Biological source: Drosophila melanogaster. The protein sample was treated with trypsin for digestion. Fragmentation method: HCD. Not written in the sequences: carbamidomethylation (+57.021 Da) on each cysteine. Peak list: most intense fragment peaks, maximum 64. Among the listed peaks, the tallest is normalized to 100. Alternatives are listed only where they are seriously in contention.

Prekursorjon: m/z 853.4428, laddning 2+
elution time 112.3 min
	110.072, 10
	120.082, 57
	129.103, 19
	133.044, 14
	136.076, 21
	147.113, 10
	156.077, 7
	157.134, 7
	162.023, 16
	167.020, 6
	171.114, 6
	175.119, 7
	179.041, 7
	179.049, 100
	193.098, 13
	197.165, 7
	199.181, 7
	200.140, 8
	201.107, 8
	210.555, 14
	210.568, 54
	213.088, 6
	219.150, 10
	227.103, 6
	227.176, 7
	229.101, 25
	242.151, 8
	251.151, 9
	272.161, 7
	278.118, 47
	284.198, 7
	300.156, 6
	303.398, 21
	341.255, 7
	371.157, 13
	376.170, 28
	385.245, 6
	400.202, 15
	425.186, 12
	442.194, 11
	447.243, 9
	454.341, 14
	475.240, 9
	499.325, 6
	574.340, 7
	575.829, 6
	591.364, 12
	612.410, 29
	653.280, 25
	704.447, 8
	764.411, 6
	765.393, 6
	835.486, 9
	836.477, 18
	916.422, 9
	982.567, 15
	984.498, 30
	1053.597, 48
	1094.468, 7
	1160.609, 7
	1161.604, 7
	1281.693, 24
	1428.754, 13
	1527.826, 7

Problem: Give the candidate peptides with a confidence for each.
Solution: KVIISAPSADAPMFVC
P(correct): 99%
Lower-ranked matches: none

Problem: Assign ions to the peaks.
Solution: 120.08 = Imm-F, 133.04 = Imm-C(cam), 179.05 = y1, 199.18 = int(II-CO), 201.11 = int(PM-CO), 227.18 = int(II), 229.10 = int(PM), 272.16 = int(ISA), 278.12 = y2, 341.26 = b3, 371.16 = int(PSAD), 376.17 = int(PMF), 385.25 = int(IISA), 425.19 = y3, 442.19 = int(PSADA), 454.34 = b4, 475.24 = int(PMFV), 575.83 = b12^2+, 612.41 = b6, 653.28 = y5, 764.41 = b15^2+, 982.57 = b10, 1053.60 = b11, 1094.47 = y10, 1281.69 = b13, 1428.75 = b14, 1527.83 = b15

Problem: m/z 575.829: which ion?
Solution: The identity of the m/z 575.829 peak is b12^2+: the first 12 residues (KVIISAPSADAP), charge 2+.

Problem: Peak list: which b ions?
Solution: b3, b4, b6, b10, b11, b12, b13, b14 and b15.

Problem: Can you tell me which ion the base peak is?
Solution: At m/z 179.049 the ion is y1, which denotes the last residue (C), charge 1+.